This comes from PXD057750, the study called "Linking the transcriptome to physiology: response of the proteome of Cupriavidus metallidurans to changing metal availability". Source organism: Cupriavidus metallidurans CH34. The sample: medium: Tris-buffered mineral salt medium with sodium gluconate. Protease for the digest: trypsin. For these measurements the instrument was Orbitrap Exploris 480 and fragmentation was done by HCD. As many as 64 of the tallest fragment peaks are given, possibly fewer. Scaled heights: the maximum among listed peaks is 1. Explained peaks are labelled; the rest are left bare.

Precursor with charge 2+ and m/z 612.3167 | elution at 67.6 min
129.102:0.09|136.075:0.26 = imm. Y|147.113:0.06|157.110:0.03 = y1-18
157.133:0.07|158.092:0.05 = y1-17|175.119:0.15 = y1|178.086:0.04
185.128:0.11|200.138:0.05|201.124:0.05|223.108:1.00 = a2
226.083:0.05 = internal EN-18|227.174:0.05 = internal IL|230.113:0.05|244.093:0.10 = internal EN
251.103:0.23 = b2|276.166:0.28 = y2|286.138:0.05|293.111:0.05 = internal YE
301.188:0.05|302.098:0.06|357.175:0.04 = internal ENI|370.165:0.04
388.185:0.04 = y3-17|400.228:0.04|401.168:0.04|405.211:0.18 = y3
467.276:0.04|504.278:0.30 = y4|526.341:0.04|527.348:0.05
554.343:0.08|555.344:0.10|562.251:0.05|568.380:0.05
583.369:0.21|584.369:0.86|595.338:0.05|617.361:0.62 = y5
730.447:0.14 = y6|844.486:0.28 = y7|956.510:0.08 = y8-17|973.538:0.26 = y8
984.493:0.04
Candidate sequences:
1) SYENILVETR [0.99]
Modifications: none; Theoretical neutral mass: 1222.6194 Da; Precursor mass error: -0.4 ppm; Matched intensity: 64%; Cleavages seen: 8 of 9; Source protein: enoyl-CoA hydratase (paaF, Q1LIJ2); Residues: 2-11